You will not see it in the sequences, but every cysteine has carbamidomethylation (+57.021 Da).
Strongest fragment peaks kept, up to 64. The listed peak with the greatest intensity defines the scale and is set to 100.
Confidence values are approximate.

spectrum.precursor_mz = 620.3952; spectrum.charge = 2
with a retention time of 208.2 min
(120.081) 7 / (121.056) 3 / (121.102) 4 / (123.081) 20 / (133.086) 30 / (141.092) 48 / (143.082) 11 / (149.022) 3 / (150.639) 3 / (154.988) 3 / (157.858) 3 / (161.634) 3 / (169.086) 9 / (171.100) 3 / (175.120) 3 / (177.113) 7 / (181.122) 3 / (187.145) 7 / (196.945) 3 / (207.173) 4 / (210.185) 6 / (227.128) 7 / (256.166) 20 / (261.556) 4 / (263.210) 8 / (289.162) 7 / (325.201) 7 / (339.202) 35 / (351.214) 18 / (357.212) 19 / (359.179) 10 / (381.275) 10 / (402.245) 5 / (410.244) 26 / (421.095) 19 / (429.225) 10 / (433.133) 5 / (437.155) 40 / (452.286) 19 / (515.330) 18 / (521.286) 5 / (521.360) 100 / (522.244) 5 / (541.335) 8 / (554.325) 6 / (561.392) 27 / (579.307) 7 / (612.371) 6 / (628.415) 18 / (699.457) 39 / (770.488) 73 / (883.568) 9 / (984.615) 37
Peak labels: 175.12 (y1); 289.16 (y2); 402.25 (y3); 515.33 (y4); 628.42 (y5); 699.46 (y6); 770.49 (y7); 883.57 (y8); 984.62 (y9); 143.08 (b1); 256.17 (b2); 357.21 (b3); 541.34 (b5); 612.37 (b6); 339.20 (b3-H2O); 452.29 (b4-H2O)
Best match: [Carbamyl]-VLTLAALLLNR
How sure: high, 99%
Mods: carbamylation on the N-terminus | Mass error: +3.9 ppm | Backbone bonds with an ion: 10 of 10 | From protein: Protein fem-1 homolog B (FEM1B, Q9UK73) | Organism: Homo sapiens | Observed mass: 1238.776 Da | Order not shown by the fragments: none

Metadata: Taxonomy: Homo sapiens. Sample conditions: run type: fraction series; strain: HEK293; material: cells; dose: 250 µg peptide; fraction: 02. The proteins had been digested by trypsin. Spectra were acquired by HCD fragmentation.